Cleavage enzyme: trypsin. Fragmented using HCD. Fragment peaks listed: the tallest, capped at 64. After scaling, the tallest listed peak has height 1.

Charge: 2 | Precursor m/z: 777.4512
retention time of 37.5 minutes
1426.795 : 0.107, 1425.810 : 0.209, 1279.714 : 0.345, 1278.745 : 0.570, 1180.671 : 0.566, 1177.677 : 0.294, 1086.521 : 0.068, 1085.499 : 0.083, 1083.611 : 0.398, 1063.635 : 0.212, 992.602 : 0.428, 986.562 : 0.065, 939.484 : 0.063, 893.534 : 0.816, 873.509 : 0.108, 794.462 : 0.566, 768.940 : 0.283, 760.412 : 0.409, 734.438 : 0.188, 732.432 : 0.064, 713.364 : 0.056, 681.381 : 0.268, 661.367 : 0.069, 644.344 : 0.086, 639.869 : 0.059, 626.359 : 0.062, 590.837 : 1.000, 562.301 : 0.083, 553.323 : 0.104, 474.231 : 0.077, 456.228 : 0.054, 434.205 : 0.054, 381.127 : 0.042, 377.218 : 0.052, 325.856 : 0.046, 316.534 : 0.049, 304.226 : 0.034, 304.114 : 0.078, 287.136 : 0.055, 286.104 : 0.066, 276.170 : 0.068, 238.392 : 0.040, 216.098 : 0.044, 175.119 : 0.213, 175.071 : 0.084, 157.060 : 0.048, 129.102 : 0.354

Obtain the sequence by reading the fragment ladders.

Given a precursor m/z of 777.4512 and a charge of 2+, the neutral mass equals 1552.888 Da.

From the C-terminus, the y series, with water plus one proton (19.018) as its origin:
y1 175.119: +156.101 = R
y ion 553.323: +378.204 = a stretch that the mass alone does not identify
y ion 681.381: +128.058 = Q
y ion 794.462: +113.081 = L/I
y ion 893.534: +99.072 = V
y ion 992.602: +99.068 = V
y ion 1063.635: +71.033 = A
y ion 1177.677: +114.042 = N
y ion 1425.810: +248.133 = a gap consistent with F + T
Remaining mass between the last y ion and MH+: 128.09 = K

b series, N-terminal residue first, counted from a proton (1.007):
b2 276.170: +275.163 = a gap consistent with F + K
b3 377.218: +101.048 = T
b5 562.301: +185.083 = a gap consistent with A + N, or G + Q
b6 661.367: +99.066 = V
b8 873.509: +212.142 = a gap consistent with L/I + V

The complement of y 1425.810 lies 147.08 from b 276.170: F

That gives KFTNAVVLQ<378.204>R; these steps do not settle the rest. L is written for L/I.

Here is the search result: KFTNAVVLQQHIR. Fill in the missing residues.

378.204 Da is QHI, whose residues add up to 378.202.
Total: 1552.884 Da calculated, 1552.888 Da from the precursor.

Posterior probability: 99%
Fragment ions: y1 = 175.119, TN internal = 216.098, b2 = 276.170, TNA internal = 287.136, b3 = 377.218, FTNA internal = 434.205, b4-NH3 = 474.231, y4 = 553.323, b5 = 562.301, y11++ = 639.869, b6-NH3 = 644.344, b6 = 661.367, y5 = 681.381, prec-NH3++ = 768.940, y6 = 794.462, b8 = 873.509, y7 = 893.534, y8 = 992.602, y9 = 1063.635, y10 = 1177.677, y11 = 1278.745, y12 = 1425.810